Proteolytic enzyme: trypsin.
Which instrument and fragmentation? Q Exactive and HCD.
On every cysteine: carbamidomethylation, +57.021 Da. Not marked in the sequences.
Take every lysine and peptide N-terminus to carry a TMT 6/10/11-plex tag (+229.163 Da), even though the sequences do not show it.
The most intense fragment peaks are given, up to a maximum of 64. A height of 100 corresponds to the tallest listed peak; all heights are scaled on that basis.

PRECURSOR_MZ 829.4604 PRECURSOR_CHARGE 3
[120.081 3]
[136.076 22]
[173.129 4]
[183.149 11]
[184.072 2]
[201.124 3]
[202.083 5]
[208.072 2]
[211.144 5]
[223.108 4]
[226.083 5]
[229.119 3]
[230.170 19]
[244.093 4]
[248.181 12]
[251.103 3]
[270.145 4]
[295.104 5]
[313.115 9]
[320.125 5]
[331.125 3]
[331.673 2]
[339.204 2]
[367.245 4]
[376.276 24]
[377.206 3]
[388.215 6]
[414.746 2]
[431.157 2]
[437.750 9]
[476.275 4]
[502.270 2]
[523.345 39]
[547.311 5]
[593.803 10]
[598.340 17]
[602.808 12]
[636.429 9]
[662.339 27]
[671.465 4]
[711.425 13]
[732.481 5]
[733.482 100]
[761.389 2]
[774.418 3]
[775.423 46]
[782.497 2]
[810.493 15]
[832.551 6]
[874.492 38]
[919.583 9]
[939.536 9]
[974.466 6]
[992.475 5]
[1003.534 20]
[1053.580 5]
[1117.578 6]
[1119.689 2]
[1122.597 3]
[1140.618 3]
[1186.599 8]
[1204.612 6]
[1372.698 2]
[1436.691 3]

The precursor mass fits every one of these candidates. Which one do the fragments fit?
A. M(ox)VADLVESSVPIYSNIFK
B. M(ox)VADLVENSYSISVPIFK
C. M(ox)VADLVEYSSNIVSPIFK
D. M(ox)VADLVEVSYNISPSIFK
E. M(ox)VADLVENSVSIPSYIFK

Which one? B, M(ox)VADLVENSYSISVPIFK. b and y ions with a match: 10 for A, 17 for B, 13 for C, 10 for D and 12 for E.

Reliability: 99%
Labelled peaks: 120.081 [immonium F], 136.076 [immonium Y], 173.129 [internal SI-CO], 183.149 [internal PI-CO], 184.072 [internal NS-H2O], 201.124 [internal SI], 202.083 [internal NS], 211.144 [internal PI], 223.108 [internal SY-CO], 226.083 [internal EN-H2O], 229.119 [internal DL], 230.170 [cleaved tag], 244.093 [internal EN], 251.103 [internal SY], 313.115 [internal ENS-H2O], 331.125 [internal ENS], 367.245 [y4++], 376.276 [y1], 377.206 [b1], 476.275 [b2], 523.345 [y2], 547.311 [b3], 598.340 [b4-CH4SO], 636.429 [y3], 662.339 [b4], 711.425 [b5-CH4SO], 733.482 [y4], 775.423 [b5], 810.493 [b6-CH4SO], 832.551 [y5], 874.492 [b6], 919.583 [y6], 939.536 [b7-CH4SO], 1003.534 [b7], 1053.580 [b8-CH4SO], 1117.578 [b8], 1119.689 [y8], 1140.618 [b9-CH4SO], 1186.599 [b9-H2O], 1204.612 [b9], 1436.691 [b11-H2O]